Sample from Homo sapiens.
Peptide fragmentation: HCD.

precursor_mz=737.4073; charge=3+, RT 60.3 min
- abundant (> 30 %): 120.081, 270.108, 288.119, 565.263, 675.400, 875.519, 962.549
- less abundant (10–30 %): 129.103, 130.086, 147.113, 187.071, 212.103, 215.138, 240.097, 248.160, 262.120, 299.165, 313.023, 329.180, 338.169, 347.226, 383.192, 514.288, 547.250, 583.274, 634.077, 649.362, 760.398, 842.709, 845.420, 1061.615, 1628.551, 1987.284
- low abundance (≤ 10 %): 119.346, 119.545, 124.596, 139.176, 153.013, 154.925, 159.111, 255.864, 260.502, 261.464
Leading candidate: GETLLGAVNFFVSSINTLVTK (prob. 99%)
Elemental formula: C101H164N24O31 | Calculated mass: 2209.1994 Da | Error: +0.3 ppm | Matched intensity: 63% | Cleavages seen: 10 of 20 | Source protein: Arfaptin-2 (ARFIP2, P53365) | Location: 196-216 | Species: Homo sapiens | Measured neutral mass: 2209.200 Da | Residues the ladder does not order: G1-E2, G6-F11, S14-I15, N16-L18
Peak labels: F immonium at 120.081, b(3)-H2O at 270.108, y(9) at 962.549, b(3) at 288.119, y(6) at 675.400, y(8) at 875.519, y(10) at 1061.615, y(1) at 147.113, y(2) at 248.160, y(1)-H2O at 129.103, b(2) at 187.071, b(4)-H2O at 383.192, internal TL at 215.138, internal INT at 329.180, b(5) at 514.288, y(1)-NH3 at 130.086, y(3) at 347.226, internal NF at 262.120